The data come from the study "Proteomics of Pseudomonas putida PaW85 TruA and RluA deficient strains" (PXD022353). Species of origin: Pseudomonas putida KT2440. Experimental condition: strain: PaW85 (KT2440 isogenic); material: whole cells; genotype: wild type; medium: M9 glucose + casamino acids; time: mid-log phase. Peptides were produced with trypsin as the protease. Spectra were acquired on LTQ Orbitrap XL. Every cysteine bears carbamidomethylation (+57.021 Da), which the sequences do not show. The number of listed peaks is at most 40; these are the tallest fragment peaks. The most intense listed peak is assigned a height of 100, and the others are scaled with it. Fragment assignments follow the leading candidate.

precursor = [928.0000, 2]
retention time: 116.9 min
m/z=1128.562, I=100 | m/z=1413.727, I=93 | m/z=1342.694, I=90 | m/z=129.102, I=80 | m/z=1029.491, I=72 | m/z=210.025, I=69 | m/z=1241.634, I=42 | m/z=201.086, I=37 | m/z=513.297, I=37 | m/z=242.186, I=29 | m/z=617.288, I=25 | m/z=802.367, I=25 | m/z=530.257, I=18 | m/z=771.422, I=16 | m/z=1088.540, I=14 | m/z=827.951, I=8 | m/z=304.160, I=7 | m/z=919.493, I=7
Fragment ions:
m/z 304.160: y2
m/z 530.257: y4
m/z 617.288: y5
m/z 802.367: y7
m/z 1029.491: y9
m/z 1128.562: y10
m/z 1241.634: y11
m/z 1342.694: y12
m/z 1413.727: y13
m/z 771.422: y14²⁺
m/z 827.951: y15²⁺
m/z 201.086: b2
m/z 513.297: b5
m/z 919.493: p-NH3²⁺
m/z 242.186: internal LK
Proposed peptide: AELKATIVNLNASPEER
Confidence in the match: very high, 99%
Monoisotopic mass: 1853.9847 Da
Error: +0.4 ppm
Cleavages seen: 11 of 16
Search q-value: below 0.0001
From protein: Small ribosomal subunit protein uS14 (rpsN, Q88QM2)
Protein positions: 25-41
Precursor neutral mass: 1853.985 Da